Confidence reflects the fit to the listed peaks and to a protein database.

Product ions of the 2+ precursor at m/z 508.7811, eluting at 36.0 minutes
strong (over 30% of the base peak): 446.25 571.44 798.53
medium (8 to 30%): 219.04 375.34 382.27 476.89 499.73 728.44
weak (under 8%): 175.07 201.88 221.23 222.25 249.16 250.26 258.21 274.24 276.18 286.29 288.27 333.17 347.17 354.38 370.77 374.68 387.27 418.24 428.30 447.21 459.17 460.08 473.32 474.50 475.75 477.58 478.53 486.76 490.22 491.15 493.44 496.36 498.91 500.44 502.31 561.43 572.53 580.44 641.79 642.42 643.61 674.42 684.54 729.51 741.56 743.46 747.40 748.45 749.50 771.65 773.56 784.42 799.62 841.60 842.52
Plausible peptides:
1) AM[Oxidation]GGLPVTVR | high
Precursor error: -0.8 ppm; Share of listed intensity explained: 65%; Backbone bonds with an ion: 8 of 9; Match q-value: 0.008; Order not fixed by the main ion series: P6-V7
Marked peaks:
* 571.44 = y5
* 798.53 = y8
* 446.25 = b5
* 499.73 = parent-H2O^2+
* 219.04 = b2
* 375.34 = y3
* 473.32 = y9^2+
* 572.53 = y5 isotope
* 741.56 = y7
* 799.62 = y8 isotope
* 684.54 = y6
* 642.42 = b7
* 286.29 = y5^2+
* 842.52 = b9
* 333.17 = b4
* 428.30 = b5-H2O
* 175.07 = y1
* 743.46 = b8
* 447.21 = b5 isotope
* 643.61 = b7 isotope

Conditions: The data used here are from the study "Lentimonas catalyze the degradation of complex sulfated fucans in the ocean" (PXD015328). enzyme=trypsin. Acquired on LTQ Orbitrap with CID. MS2 resolution: low (0.5 m/z tolerance).